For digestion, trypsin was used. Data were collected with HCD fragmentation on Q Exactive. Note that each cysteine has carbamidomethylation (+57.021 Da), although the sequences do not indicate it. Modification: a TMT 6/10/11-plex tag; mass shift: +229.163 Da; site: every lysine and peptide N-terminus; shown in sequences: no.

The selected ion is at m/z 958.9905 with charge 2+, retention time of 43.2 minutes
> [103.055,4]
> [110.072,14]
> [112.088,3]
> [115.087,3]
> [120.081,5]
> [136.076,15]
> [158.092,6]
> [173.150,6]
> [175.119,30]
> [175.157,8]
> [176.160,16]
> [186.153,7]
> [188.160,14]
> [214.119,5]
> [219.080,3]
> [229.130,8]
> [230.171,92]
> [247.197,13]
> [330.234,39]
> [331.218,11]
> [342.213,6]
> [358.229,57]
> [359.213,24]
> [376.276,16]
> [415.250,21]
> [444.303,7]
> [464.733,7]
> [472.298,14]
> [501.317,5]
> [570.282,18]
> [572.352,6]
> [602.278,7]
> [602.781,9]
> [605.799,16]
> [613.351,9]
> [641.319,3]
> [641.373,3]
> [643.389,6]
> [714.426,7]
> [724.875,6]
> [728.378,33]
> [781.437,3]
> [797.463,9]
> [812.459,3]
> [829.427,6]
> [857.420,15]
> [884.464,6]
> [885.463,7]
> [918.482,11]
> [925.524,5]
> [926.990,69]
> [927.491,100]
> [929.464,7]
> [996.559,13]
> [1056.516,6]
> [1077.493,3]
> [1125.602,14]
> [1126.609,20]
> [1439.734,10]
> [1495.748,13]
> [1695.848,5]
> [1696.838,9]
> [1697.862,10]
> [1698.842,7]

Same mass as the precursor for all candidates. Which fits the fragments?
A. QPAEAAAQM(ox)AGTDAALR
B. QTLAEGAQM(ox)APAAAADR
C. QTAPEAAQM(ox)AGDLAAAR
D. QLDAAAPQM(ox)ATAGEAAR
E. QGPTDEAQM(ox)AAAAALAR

Selected: E, QGPTDEAQM(ox)AAAAALAR. How many b and y ions match? 2 for A, 4 for B, 3 for C, 2 for D and 11 for E.

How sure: 99%
Peak labels:
ion	m/z
R-NH3 immonium	112.088
y1-NH3	158.092
y1	175.119
int. AAA	214.119
y2-NH3	229.130
whole tag	230.171
a1	330.234
y3-NH3	342.213
b1	358.229
b2	415.250
y5	501.317
y6	572.352
b4	613.351
y7	643.389
y8	714.426
b5	728.378
y9-CH4SO	797.463
a6	829.427
b6	857.420
y10-CH4SO	925.524
precursor-CH4SO++	926.990
precursor-CH4SO++ iso1	927.491
y11-CH4SO	996.559
b8	1056.516
y12-CH4SO	1125.602
y16-CH4SO	1495.748